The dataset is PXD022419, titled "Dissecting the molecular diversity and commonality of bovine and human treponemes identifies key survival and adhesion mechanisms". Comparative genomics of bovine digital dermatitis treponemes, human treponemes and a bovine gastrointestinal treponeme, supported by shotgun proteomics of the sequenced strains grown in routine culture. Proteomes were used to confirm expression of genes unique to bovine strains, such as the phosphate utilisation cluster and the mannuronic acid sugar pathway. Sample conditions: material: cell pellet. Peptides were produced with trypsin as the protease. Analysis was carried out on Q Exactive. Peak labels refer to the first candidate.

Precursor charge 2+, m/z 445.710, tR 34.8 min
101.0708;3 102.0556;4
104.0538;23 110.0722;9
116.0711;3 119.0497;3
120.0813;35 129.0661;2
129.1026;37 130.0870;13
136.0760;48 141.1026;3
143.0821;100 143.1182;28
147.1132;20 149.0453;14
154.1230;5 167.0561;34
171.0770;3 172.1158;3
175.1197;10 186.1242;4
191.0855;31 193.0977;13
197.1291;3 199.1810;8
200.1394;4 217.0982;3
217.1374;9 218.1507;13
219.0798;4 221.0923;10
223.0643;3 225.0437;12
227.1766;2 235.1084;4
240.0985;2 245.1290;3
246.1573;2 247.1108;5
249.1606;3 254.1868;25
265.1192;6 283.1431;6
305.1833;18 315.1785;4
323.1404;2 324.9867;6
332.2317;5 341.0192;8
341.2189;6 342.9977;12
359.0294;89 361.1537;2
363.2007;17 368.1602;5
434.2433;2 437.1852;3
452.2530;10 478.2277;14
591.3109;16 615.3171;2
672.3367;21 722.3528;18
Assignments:
147.1132	y1+ +K
218.1507	y2+ +A
305.1833	y3+ +S
452.2530	y4+ +F
615.3171	y5+ +Y
672.3367	y6+ +G
219.0798	b2+ +SM
129.1026	y1-H2O+
130.0870	y1-NH3+
200.1394	y2-H2O+
434.2433	y4-H2O+
191.0855	a2+
368.1602	GYF internal
104.0538	Imm-M
120.0813	Imm-F
136.0760	Imm-Y
Match: SMGYFSAK
Reliability: high
PTMs: none
Cleavages seen: 6 of 7
Protein: HPr kinase/phosphorylase (hprK, A0AAE6ITZ5)